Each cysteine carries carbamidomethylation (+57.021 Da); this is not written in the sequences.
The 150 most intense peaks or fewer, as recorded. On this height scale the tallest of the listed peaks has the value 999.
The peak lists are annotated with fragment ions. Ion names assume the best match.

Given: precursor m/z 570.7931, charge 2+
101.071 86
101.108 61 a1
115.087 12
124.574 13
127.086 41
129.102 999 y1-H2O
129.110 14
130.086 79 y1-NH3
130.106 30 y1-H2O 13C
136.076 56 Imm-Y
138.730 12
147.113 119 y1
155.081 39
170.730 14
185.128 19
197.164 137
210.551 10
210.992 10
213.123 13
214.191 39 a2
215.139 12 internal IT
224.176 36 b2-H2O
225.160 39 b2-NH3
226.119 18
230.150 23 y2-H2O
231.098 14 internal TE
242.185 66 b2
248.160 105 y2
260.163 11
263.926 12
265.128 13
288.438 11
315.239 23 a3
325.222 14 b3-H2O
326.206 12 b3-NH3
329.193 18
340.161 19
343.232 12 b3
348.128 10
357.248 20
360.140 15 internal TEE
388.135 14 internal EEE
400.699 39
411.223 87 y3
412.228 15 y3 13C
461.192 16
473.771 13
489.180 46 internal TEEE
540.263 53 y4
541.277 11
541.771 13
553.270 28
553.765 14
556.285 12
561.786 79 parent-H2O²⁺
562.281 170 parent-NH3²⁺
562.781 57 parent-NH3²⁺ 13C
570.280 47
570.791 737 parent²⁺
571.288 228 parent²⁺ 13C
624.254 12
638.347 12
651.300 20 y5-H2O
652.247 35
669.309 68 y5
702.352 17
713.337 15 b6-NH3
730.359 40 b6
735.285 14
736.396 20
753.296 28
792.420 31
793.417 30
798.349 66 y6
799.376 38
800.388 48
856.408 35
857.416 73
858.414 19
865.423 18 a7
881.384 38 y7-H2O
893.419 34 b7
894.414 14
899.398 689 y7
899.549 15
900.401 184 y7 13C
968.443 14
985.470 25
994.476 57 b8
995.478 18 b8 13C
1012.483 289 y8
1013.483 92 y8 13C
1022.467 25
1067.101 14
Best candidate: KITEEEYTK (0.99)
Molecular formula: C50H81N11O19
Calculated monoisotopic mass: 1139.5710 Da
Neutral mass: 1139.572 Da
Order not fixed by the main ion series: none

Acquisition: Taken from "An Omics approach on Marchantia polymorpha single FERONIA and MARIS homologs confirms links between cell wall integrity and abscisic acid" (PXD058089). The sample derives from Marchantia polymorpha. Conditions of this sample: run type: fraction series; material: thallus with rhizoids; pooled conditions: Tak-1, Tak-2, Mpfer-1, Mpmri-1; extract: strong cation exchange fractionation; fraction: SCX fraction 6. Protein digestion was performed with trypsin. Setup: Q Exactive Plus, HCD.